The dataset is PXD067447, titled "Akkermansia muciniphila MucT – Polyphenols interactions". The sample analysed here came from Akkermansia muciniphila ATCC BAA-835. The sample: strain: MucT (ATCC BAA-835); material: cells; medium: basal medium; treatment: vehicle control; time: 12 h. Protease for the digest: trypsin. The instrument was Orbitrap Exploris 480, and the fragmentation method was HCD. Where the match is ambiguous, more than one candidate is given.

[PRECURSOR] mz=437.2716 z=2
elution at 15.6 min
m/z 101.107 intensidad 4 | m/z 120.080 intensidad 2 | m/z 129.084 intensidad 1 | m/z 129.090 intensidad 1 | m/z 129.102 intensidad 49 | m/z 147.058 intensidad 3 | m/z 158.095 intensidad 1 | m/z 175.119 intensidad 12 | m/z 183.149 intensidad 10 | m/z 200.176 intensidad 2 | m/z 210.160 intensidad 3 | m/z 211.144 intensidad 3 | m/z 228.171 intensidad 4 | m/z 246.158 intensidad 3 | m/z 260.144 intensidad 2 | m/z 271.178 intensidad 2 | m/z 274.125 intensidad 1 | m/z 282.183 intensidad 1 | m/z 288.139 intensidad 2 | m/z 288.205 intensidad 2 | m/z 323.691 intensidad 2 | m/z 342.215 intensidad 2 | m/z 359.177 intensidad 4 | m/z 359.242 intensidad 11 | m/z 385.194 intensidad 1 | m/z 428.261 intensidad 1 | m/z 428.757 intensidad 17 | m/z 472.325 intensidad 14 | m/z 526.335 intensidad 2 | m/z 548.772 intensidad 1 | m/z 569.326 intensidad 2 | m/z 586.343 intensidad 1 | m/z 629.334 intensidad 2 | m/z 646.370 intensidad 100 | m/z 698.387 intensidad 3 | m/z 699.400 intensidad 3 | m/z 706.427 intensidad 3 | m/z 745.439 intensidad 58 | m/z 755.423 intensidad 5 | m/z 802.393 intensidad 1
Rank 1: KMAAAILR
Confidence in the match: 0.90
Other candidates: KMAAIALR (0.10)
The order of two neighbouring residues is in doubt.
Calculated monoisotopic mass: 872.5266 Da; Error: +2.3 ppm; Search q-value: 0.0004; Source protein: Putative Peptidoglycan domain protein (AMLFYP55_01634, A0A6N2RIP9); Taxon: Akkermansia muciniphila; Measured neutral mass: 872.529 Da; Residues the ladder does not order: A5-I6
Fragment ions (top candidate):
m/z 101.107 intensidad 4 "a1" | m/z 120.080 intensidad 2 "?" | m/z 129.084 intensidad 1 "?" | m/z 129.090 intensidad 1 "?" | m/z 129.102 intensidad 49 "?" | m/z 147.058 intensidad 3 "?" | m/z 158.095 intensidad 1 "y1-NH3" | m/z 175.119 intensidad 12 "y1" | m/z 183.149 intensidad 10 "?" | m/z 200.176 intensidad 2 "?" | m/z 210.160 intensidad 3 "?" | m/z 211.144 intensidad 3 "?" | m/z 228.171 intensidad 4 "?" | m/z 246.158 intensidad 3 "?" | m/z 260.144 intensidad 2 "b2" | m/z 271.178 intensidad 2 "y2-NH3" | m/z 274.125 intensidad 1 "int MAA" | m/z 282.183 intensidad 1 "?" | m/z 288.139 intensidad 2 "?" | m/z 288.205 intensidad 2 "y2" | m/z 323.691 intensidad 2 "?" | m/z 342.215 intensidad 2 "?" | m/z 359.177 intensidad 4 "?" | m/z 359.242 intensidad 11 "?" | m/z 385.194 intensidad 1 "b4-NH3" | m/z 428.261 intensidad 1 "p-H2O^2" | m/z 428.757 intensidad 17 "p-NH3^2" | m/z 472.325 intensidad 14 "y4" | m/z 526.335 intensidad 2 "y5-NH3" | m/z 548.772 intensidad 1 "?" | m/z 569.326 intensidad 2 "?" | m/z 586.343 intensidad 1 "b6" | m/z 629.334 intensidad 2 "?" | m/z 646.370 intensidad 100 "?" | m/z 698.387 intensidad 3 "?" | m/z 699.400 intensidad 3 "?" | m/z 706.427 intensidad 3 "?" | m/z 745.439 intensidad 58 "y7" | m/z 755.423 intensidad 5 "?" | m/z 802.393 intensidad 1 "?"